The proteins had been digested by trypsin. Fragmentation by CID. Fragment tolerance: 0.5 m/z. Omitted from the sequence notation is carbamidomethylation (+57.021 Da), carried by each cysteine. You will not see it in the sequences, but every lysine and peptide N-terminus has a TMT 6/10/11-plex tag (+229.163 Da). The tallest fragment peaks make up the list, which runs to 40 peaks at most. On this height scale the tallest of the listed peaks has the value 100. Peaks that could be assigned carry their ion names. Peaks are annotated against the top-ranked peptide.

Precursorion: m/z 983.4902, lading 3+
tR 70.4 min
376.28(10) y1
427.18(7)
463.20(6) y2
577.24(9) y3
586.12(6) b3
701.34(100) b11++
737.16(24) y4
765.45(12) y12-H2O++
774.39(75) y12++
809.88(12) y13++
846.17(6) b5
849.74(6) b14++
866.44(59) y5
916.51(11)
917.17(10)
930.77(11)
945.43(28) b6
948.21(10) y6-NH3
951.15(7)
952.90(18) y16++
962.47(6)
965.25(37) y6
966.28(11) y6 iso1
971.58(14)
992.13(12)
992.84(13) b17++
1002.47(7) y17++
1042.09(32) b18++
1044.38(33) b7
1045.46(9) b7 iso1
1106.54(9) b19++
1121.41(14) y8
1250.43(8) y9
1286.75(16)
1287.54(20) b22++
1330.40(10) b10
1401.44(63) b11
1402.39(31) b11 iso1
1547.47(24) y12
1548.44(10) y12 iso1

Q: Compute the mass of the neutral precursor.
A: Taking the proton mass 1.00728 off the m/z and then multiplying by 3 gives 2947.449 Da.

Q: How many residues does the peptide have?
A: Residue count: 23.

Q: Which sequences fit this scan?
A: CPVM[Oxidation]LVVGDNAPAEEGVVECNSK [confident, 99%]

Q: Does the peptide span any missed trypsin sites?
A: No missed cleavages.

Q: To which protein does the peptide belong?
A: Protein NDRG4 (Ndrg4, Q8BTG7), residues 227 to 249.